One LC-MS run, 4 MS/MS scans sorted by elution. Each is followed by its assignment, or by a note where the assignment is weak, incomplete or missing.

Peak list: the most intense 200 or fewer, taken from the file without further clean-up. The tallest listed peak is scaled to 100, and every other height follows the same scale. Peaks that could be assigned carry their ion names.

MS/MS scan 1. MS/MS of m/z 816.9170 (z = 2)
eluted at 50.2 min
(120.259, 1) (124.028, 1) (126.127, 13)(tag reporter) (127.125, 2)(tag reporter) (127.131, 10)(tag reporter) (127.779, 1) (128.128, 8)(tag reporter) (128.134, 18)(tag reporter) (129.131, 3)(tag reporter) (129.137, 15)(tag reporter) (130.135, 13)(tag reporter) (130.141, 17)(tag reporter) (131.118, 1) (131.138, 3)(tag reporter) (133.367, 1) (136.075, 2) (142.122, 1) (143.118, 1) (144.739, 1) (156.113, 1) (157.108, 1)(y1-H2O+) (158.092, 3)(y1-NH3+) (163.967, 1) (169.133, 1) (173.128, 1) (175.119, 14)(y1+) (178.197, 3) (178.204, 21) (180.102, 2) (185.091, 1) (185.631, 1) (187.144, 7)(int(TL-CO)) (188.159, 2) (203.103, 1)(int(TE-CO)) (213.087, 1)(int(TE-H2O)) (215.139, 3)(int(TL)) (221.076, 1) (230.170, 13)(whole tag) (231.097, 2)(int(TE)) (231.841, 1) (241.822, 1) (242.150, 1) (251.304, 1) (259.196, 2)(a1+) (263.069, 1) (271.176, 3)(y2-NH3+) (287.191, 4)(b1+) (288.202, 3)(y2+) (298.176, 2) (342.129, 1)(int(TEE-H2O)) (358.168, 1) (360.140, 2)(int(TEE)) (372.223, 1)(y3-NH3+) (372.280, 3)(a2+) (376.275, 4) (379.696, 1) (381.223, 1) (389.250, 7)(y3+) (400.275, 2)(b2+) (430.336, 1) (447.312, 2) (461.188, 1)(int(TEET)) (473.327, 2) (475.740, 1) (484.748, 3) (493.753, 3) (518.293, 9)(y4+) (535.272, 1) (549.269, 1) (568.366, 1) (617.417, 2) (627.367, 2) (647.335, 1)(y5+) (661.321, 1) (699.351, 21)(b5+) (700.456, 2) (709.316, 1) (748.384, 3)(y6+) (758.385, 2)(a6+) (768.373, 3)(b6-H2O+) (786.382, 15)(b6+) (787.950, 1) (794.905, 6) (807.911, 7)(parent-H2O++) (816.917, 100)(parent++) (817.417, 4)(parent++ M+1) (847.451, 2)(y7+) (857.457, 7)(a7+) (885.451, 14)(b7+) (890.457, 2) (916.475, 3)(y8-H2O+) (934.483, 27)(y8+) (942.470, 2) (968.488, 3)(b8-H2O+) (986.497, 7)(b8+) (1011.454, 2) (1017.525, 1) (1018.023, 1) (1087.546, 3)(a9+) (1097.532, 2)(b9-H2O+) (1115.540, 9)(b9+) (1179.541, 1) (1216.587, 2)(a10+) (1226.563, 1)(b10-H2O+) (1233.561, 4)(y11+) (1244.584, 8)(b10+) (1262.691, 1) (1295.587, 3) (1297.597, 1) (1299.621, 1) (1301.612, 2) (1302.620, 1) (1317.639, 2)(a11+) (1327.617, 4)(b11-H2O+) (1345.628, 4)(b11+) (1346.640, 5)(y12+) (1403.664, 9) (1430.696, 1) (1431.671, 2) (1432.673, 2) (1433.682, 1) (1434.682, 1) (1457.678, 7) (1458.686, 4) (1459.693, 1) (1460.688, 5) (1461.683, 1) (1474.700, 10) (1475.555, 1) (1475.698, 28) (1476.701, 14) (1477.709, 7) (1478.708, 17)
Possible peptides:
- (tmt)-GLN(-nh3)SDSVTEETLR: 0.70

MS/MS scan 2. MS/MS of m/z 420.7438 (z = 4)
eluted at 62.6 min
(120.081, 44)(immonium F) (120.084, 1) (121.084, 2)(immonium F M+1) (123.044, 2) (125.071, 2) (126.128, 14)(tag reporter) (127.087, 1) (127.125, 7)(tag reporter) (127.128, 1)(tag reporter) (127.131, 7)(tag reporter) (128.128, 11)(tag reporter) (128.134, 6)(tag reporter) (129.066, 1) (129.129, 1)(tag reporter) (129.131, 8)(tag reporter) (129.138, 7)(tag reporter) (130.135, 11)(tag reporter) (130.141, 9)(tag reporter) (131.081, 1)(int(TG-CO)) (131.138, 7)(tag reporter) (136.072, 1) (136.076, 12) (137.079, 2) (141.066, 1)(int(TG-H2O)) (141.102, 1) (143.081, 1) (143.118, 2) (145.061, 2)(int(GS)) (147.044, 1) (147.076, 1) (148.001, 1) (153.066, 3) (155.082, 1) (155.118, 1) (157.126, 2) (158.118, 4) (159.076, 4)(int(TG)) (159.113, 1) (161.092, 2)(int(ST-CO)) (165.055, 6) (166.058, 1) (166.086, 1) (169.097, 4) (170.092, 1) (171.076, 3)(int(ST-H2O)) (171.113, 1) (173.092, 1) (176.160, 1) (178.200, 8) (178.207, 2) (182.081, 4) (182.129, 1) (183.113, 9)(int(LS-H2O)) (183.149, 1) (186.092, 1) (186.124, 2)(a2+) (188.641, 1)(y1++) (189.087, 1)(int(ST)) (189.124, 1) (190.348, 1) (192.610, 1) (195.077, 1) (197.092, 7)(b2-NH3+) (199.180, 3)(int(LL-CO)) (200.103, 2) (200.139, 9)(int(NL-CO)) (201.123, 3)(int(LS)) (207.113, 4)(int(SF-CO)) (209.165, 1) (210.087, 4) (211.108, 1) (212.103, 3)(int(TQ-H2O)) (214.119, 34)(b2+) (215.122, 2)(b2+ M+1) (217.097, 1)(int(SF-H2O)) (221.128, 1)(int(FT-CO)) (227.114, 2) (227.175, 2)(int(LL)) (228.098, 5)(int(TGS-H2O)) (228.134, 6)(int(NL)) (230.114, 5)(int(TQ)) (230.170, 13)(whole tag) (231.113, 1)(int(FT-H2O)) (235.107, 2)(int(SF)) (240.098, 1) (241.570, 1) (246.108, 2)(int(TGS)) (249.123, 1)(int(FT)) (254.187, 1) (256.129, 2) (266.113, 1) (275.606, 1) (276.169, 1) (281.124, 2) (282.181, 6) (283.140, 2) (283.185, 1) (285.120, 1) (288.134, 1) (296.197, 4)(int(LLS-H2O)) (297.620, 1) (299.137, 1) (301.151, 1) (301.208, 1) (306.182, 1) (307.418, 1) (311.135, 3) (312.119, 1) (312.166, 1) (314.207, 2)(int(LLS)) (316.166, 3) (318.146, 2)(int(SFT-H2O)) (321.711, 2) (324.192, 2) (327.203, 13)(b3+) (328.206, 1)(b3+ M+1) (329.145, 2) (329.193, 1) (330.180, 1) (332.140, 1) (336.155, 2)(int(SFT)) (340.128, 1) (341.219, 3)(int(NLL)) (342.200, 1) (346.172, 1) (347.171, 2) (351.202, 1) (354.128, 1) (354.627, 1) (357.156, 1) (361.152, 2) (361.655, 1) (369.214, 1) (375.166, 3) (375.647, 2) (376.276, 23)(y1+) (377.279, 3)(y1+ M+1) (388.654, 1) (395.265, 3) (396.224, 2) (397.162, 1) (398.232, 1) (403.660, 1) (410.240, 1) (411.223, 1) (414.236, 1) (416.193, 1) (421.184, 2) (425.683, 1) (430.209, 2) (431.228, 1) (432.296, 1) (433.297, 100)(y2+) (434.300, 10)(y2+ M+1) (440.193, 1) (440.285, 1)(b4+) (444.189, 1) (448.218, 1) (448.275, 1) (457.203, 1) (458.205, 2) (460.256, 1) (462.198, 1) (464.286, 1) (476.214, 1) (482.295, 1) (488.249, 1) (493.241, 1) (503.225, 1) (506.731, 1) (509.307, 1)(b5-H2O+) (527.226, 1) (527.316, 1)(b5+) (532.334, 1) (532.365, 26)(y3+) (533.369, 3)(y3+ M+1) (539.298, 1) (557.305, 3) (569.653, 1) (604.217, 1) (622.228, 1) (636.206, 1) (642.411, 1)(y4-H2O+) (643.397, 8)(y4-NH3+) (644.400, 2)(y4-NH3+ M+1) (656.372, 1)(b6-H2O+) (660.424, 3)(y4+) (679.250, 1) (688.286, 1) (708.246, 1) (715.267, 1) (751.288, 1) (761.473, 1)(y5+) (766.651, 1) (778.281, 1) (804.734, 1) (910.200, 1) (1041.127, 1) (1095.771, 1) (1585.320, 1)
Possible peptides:
- VNLLSFTGSTQVGK(tmt): 0.99
Chemical formula: C72[13C]4H127N18[15N]O23
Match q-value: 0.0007

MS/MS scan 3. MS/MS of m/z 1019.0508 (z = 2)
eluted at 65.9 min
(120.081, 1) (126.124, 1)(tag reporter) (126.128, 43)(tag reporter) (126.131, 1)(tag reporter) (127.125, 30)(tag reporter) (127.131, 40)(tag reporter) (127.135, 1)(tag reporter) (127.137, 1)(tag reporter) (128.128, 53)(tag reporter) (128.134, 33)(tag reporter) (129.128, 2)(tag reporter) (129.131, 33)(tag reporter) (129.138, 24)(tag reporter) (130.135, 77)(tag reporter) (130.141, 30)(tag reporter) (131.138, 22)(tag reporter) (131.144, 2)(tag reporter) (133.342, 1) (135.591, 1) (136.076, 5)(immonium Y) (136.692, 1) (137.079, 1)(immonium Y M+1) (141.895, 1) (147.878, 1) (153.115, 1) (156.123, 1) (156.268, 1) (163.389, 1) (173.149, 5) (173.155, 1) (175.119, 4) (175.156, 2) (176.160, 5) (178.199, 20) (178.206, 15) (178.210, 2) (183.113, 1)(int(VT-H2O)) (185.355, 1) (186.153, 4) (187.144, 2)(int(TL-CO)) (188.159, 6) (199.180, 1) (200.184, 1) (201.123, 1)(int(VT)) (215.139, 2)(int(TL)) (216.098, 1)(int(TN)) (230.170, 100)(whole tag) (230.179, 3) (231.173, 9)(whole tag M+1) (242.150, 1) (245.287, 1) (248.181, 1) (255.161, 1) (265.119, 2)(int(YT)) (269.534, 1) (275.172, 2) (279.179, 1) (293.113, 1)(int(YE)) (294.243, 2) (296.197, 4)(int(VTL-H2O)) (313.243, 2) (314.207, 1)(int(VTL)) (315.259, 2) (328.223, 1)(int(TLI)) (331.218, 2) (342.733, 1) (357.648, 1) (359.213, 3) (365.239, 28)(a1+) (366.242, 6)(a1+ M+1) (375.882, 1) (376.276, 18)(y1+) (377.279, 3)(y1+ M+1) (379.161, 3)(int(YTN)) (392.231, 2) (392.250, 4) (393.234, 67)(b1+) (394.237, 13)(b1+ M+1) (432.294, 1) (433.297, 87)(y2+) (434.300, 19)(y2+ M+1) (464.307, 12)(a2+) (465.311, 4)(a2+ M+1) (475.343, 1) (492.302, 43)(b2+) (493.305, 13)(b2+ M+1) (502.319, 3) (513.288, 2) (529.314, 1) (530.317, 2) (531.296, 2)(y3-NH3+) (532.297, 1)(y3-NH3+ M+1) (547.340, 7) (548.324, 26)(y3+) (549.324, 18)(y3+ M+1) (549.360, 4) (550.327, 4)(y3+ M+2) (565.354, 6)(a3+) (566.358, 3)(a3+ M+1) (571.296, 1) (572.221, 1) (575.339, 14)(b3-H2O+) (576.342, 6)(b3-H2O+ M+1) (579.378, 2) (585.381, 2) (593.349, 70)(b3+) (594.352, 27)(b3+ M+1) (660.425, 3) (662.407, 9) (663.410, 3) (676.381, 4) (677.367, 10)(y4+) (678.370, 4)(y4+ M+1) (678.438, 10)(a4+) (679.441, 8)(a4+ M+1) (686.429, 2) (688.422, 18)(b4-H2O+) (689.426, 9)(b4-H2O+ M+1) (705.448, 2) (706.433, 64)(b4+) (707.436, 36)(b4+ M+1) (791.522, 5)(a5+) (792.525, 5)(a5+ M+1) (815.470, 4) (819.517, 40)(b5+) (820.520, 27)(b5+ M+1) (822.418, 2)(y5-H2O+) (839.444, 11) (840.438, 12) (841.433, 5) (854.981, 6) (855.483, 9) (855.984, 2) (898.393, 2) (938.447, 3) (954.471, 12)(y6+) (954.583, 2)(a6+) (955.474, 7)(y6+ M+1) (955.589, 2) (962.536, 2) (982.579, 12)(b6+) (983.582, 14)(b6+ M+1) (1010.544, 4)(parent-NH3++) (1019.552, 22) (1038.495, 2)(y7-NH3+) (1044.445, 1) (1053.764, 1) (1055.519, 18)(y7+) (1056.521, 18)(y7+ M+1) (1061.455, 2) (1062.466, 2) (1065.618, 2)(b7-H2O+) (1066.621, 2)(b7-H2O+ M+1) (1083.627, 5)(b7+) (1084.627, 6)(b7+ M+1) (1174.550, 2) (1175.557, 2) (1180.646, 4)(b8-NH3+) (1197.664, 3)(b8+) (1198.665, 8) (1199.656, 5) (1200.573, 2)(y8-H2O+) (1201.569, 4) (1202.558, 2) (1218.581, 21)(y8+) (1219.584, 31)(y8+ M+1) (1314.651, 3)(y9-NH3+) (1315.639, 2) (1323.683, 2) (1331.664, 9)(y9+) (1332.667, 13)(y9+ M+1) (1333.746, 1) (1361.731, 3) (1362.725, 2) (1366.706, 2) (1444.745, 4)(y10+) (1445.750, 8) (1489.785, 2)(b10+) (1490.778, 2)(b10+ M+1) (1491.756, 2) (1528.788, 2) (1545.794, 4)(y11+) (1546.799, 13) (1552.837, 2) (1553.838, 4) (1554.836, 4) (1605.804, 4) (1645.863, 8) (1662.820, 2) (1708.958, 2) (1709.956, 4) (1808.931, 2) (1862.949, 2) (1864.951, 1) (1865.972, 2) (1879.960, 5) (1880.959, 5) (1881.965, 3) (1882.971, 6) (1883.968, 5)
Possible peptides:
- (tmt)-YVTLIYTNYEN(deam)GK(tmt): 0.95
Chemical formula: C89[13C]8H147N17[15N]2O28

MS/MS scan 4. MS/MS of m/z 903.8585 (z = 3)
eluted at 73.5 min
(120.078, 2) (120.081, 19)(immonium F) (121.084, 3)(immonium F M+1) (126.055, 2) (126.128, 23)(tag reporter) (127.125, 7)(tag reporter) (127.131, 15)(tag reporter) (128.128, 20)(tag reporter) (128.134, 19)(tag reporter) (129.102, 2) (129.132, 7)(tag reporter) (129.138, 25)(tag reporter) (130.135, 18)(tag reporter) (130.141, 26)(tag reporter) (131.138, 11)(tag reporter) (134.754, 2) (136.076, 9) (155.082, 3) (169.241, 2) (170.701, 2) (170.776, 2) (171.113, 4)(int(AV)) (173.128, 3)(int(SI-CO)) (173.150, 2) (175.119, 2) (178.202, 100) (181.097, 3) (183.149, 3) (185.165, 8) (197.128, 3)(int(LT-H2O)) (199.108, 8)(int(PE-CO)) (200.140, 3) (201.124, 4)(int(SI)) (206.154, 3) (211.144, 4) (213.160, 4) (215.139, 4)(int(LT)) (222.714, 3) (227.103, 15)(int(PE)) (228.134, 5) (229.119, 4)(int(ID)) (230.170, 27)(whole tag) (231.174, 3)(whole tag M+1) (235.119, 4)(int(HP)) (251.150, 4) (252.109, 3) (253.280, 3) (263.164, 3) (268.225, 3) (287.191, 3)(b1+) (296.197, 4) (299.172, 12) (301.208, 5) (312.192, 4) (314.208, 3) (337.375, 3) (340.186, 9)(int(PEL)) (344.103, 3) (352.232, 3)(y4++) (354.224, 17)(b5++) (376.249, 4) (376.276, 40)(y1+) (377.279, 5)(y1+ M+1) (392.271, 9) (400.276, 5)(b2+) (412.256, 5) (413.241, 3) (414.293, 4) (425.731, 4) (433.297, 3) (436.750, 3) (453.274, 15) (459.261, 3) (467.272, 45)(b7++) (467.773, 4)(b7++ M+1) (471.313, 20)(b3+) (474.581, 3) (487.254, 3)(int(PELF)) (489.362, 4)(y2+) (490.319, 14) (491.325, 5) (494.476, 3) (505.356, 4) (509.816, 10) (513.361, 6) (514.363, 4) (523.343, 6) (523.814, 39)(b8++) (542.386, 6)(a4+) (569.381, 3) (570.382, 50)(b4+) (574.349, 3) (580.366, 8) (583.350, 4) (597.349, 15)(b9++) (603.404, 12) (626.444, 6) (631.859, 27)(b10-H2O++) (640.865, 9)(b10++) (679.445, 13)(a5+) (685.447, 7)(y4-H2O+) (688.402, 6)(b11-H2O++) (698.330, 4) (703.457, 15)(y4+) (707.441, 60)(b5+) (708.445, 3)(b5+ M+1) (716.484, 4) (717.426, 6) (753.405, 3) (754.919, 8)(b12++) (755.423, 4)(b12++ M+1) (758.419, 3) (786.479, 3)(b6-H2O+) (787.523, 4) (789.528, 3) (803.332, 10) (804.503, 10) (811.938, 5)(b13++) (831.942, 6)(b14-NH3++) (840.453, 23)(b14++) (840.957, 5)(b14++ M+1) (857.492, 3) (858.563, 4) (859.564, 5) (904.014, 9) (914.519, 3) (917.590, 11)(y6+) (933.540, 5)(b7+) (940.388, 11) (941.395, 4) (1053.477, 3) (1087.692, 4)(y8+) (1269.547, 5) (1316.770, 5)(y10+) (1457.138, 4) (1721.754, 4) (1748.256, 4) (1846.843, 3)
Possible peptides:
- (tmt)-GIAVHPELFSIDNGLLTP(ox)TLK(tmt): 0.70

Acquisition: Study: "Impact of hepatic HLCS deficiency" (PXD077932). Sampled organism(s): Mus musculus. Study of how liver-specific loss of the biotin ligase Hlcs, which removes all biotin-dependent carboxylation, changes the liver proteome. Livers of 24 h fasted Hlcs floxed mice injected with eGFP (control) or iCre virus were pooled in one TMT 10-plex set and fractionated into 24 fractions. Sample conditions: run type: fraction series; material: liver; genotype: Hlcs floxed; time: 24 h fasted; tmt mix: eGFP-injected control and iCre-injected Hlcs liver knockout; fraction: 9. Protease: trypsin. Instrument and fragmentation method: Orbitrap Fusion Lumos, HCD.